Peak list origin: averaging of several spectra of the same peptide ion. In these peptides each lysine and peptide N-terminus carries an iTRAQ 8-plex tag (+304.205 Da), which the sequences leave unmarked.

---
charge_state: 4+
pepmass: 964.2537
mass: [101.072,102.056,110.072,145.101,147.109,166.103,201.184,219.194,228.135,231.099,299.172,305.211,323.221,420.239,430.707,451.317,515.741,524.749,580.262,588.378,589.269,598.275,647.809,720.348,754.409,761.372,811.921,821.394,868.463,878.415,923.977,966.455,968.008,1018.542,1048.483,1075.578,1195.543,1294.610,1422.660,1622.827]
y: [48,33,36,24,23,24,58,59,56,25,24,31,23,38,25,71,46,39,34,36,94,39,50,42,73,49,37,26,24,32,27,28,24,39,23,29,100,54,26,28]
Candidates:
* DANDTGSTEVQVALLTAQIN(deam)HLQGHFAEHK (prob. 90%)
Molecular formula: C153[13C]14H265N47[15N]2O55 | Bond coverage: 14 of 29
Identified fragments: imm Q 101.072, imm E 102.056, imm H 110.072, internal VQ 228.135, internal TE 231.099, internal QVA 299.172, whole tag 305.211, b1+ 420.239, y1+ 451.317, y2+ 588.378, b4+ 720.348, y10++ 754.409, y11++ 811.921, b5+ 821.394, y12++ 868.463, b6+ 878.415, y13-NH3++ 923.977, y14++ 968.008, y15++ 1018.542, b8-H2O+ 1048.483, b9+ 1195.543, b10+ 1294.610, b11+ 1422.660, y11+ 1622.827

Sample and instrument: The material is from Escherichia coli. MS/MS fragmentation: HCD.